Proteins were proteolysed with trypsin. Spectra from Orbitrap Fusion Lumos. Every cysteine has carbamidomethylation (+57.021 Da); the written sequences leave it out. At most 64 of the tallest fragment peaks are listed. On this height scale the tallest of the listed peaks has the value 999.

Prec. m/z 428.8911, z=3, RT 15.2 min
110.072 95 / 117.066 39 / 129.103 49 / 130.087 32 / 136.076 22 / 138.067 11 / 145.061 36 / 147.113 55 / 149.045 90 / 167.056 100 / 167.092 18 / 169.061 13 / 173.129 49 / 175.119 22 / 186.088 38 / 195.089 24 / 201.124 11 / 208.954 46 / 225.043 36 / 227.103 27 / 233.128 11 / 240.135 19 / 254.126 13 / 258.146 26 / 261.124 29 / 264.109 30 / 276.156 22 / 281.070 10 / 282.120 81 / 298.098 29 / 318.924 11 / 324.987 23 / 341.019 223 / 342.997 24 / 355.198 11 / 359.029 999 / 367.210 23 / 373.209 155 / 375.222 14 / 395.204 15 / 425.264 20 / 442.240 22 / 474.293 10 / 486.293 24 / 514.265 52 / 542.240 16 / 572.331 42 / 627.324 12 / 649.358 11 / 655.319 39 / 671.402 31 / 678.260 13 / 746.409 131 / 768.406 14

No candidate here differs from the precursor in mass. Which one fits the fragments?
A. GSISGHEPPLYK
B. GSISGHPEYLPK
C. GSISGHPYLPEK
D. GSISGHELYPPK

C

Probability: 0.99
Fragment matches: 110.072 -> immonium H; 117.066 -> a2+; 129.103 -> y1-H2O+; 130.087 -> y1-NH3+; 136.076 -> immonium Y; 145.061 -> b2+; 147.113 -> y1+; 240.135 -> b3-H2O+; 258.146 -> b3+; 264.109 -> int. SGH-H2O; 276.156 -> y2+; 282.120 -> int. SGH; 355.198 -> y3-H2O+; 373.209 -> y3+; 395.204 -> int. ISGH; 442.240 -> y7++; 486.293 -> y4+; 514.265 -> y9++; 649.358 -> y5+; 746.409 -> y6+